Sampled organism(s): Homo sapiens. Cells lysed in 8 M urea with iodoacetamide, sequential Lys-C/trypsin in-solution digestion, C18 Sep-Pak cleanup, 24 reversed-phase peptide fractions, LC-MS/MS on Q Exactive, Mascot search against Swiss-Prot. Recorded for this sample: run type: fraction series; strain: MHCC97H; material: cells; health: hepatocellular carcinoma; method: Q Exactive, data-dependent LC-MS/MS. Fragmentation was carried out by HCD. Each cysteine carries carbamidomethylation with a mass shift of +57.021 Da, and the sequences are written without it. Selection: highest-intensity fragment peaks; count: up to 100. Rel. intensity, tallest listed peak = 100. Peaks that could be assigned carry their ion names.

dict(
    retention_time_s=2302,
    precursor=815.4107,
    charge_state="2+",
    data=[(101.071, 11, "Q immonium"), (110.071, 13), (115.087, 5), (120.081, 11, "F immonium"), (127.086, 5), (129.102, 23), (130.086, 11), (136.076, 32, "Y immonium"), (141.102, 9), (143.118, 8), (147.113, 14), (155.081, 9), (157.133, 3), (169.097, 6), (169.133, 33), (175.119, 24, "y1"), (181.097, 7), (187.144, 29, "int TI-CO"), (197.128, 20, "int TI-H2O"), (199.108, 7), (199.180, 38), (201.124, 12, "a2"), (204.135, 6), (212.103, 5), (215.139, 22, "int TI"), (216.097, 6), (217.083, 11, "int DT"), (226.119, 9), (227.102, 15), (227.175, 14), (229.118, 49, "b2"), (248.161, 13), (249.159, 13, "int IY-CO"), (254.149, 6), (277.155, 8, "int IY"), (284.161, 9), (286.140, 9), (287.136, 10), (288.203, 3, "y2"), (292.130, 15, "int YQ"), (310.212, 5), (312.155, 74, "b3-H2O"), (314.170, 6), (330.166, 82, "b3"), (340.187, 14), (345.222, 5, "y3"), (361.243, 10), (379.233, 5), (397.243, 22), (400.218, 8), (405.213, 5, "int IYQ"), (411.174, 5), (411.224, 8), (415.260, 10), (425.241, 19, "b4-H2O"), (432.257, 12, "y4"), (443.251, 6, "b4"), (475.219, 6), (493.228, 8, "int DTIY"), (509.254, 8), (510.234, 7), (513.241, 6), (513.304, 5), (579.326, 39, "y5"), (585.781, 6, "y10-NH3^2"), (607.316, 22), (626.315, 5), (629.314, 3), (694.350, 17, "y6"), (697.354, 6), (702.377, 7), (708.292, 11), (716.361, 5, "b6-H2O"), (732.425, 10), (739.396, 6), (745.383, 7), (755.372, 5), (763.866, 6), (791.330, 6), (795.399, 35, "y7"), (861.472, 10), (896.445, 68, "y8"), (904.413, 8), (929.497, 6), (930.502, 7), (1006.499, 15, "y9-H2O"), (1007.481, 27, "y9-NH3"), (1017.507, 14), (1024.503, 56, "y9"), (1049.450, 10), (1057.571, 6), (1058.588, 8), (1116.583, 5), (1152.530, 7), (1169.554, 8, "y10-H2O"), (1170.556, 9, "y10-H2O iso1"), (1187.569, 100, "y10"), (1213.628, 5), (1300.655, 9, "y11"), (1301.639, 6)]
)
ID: IDTIYQTTDFSGIR
Chance of being right: 99%
Mods: none | Formula: C72H112N18O25 | Calculated mass: 1628.8046 Da | Share of listed intensity explained: 59% | Cleavages seen: 12 of 13 | Source protein: Disintegrin and metalloproteinase domain-containing protein 10 (ADAM10, O14672) | Position in protein: 253-266 | Residues the ladder does not order: I1-D2